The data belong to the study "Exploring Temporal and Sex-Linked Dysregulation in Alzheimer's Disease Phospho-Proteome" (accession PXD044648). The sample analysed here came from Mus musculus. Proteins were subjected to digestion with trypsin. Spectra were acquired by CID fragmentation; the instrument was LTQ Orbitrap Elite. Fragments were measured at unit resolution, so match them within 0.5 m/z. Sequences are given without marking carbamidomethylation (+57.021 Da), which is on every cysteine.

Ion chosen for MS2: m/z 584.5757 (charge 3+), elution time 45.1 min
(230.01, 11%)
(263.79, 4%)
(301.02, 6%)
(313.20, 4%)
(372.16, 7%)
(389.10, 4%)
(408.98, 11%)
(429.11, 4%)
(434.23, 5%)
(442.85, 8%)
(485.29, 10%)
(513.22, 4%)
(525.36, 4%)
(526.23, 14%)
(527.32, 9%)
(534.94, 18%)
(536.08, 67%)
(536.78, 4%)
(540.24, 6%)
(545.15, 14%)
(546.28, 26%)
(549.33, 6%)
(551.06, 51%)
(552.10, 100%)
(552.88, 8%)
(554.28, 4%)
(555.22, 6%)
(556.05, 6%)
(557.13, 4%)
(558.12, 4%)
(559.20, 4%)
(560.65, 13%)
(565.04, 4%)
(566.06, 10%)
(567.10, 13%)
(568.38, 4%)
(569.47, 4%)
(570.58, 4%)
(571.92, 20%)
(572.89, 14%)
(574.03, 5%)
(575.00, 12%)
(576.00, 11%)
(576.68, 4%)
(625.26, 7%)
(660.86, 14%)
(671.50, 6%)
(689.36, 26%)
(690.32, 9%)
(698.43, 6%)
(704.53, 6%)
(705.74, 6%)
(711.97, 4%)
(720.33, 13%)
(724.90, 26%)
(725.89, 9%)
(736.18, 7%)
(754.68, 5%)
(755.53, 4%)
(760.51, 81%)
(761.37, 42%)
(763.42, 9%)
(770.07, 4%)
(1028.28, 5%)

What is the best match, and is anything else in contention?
{"KDS[Phospho]DDEEEVVHVDR": "secure"}

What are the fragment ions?
625.26 y5; 671.50 y11++; 1028.28 b8; 763.42 y13-H3PO4++; 536.08 y13-H2O+++; 565.04 b10-H3PO4++; 526.23 y4 or b4; 552.10 precursor-H3PO4+++